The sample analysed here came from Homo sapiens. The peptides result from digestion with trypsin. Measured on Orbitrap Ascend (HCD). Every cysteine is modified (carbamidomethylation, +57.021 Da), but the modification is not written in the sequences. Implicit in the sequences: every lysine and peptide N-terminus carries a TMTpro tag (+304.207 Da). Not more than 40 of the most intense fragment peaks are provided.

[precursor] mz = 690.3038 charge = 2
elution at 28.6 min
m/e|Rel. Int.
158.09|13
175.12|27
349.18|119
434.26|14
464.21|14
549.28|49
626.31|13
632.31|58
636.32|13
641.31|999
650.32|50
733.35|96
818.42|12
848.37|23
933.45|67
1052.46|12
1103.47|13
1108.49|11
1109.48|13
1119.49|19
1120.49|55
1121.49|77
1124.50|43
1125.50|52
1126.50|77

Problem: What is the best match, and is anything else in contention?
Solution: EDSLS[Phospho]DSSR [95%]

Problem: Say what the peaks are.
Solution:
- parent-H3PO4++, 641.31
- y3, 349.18
- y7-H3PO4, 733.35
- b6-H3PO4, 933.45
- b2, 549.28
- y1, 175.12
- y8-H3PO4, 848.37
- y4, 464.21
- b1, 434.26
- y1-NH3, 158.09
- b3, 636.32
- b5-H3PO4, 818.42

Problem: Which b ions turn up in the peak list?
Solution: b1, b2 and b3.

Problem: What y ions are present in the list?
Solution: y1, y3 and y4.